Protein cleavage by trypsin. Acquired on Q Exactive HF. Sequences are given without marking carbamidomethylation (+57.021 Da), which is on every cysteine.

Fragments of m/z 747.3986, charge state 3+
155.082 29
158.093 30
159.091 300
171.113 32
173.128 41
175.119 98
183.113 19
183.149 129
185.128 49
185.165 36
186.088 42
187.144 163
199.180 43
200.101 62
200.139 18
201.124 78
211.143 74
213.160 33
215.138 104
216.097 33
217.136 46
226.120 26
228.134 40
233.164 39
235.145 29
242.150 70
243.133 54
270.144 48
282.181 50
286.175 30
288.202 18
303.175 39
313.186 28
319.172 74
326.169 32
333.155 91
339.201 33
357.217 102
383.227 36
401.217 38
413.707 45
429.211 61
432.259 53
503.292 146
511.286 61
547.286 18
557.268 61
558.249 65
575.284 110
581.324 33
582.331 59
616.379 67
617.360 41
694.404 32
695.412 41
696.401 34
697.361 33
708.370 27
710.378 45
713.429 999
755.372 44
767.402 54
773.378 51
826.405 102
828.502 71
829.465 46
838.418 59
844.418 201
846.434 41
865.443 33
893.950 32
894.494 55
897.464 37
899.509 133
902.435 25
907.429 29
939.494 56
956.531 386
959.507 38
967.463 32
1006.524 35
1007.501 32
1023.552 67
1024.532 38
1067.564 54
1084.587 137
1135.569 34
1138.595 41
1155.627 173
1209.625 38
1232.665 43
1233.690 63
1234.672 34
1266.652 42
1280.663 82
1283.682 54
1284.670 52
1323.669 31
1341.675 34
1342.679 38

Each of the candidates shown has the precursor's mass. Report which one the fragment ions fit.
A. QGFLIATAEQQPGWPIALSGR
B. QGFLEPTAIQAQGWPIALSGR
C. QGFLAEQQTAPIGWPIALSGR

B fits best. Totals of matched b and y ions: 13 for A, 19 for B and 14 for C.

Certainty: 99%
Peaks accounted for: [(713.43, "y7+"), (956.53, "y9+"), (159.09, "W immonium"), (844.42, "b8+"), (1155.63, "y11+"), (503.29, "y5+"), (1084.59, "y10+"), (899.51, "y8+"), (183.15, "int(PI-CO)"), (575.28, "b5+"), (826.41, "b8-H2O+"), (357.22, "y7++"), (175.12, "y1+"), (333.16, "b3+"), (201.12, "int(LS)"), (211.14, "int(PI)"), (319.17, "y3+"), (242.15, "int(IQ)"), (616.38, "y6+"), (558.25, "b5-NH3+"), (200.10, "int(QA)"), (429.21, "b4-NH3+"), (511.29, "int(PTAIQ)"), (557.27, "b5-H2O+"), (939.49, "b9-H2O+"), (1283.68, "y12+"), (243.13, "int(LE)"), (432.26, "y4+"), (1284.67, "b12+"), (773.38, "b7+"), (282.18, "int(PIA)"), (185.13, "int(AI)"), (270.14, "int(PTA)"), (755.37, "b7-H2O+"), (1266.65, "b12-H2O+"), (186.09, "b2+"), (695.41, "y7-H2O+"), (173.13, "int(LS-CO)"), (1138.60, "b11-H2O+"), (1342.68, "b13+ 13C"), (383.23, "int(PTAI)"), (696.40, "y7-NH3+"), (1341.68, "b13+"), (1323.67, "b13-H2O+"), (158.09, "a2+"), (313.19, "int(AIQ)"), (183.11, "int(LS-H2O)"), (547.29, "a5+")]
Apparently also in the isolation window: TIAWEFNPLYIK, charge 2, m/z 747.91; its peaks: b2+ 215.14, b3+ 286.18, y8+ 1023.55, y9+ 1209.63, y10+ 1280.66